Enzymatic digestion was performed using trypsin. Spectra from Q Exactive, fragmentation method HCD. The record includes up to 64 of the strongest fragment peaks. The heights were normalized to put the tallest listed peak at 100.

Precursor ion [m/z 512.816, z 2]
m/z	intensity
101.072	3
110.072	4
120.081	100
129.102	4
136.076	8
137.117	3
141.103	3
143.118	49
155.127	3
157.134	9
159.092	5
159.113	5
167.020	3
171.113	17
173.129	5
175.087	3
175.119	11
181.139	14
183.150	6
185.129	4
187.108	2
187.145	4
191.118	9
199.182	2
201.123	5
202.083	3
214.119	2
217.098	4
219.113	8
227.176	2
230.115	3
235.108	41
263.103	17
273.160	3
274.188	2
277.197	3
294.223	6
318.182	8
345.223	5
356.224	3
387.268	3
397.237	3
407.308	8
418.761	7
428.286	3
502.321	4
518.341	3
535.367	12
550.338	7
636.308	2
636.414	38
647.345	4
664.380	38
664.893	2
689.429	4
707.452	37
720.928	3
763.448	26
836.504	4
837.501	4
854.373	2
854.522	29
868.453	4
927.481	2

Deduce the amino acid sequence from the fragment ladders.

For precursor m/z 512.816 and charge 2+: neutral mass 1023.617 Da.

The y-ion series, read from the C-terminus, with a start of 19.018 (water plus a proton):
y1 181.139: +162.121 = R(+6.02)
y2 294.223: +113.084 = L/I
y3 407.308: +113.085 = L/I
y4 535.367: +128.059 = Q
y5 636.414: +101.047 = T
y6 707.452: +71.038 = A
y7 854.522: +147.070 = F
From the last y ion to the intact peptide (MH+): 170.10 = a gap, perhaps A + V, or G + L/I

b series, read from the N-terminus, starting from a proton (1.007):
b2 171.113: +170.106 = a gap, perhaps A + V, or G + L/I
b3 318.182: +147.069 = F

Reading, N- to C-terminus: (170.106 Da)FATQLLR(+6) (unresolved stretches are given as masses). L = Leu or Ile.

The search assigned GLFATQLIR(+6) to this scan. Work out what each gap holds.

GL accounts for the 170.106 gap (calc. 170.106).
Total: 1023.617 Da calculated, 1023.617 Da from the precursor.

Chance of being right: 0.99
Fragment assignments: 101.07 -> immonium Q, 120.08 -> immonium F, 143.12 -> a2+, 171.11 -> b2+, 181.14 -> y1+, 191.12 -> int(FA-CO), 199.18 -> int(LI-CO), 219.11 -> int(FA), 227.18 -> int(LI), 230.12 -> int(TQ), 277.20 -> y2-NH3+, 294.22 -> y2+, 318.18 -> b3+, 345.22 -> y6-H2O++, 407.31 -> y3+, 418.76 -> y7-H2O++, 518.34 -> y4-NH3+, 535.37 -> y4+, 636.41 -> y5+, 707.45 -> y6+, 836.50 -> y7-H2O+, 837.50 -> y7-NH3+, 854.52 -> y7+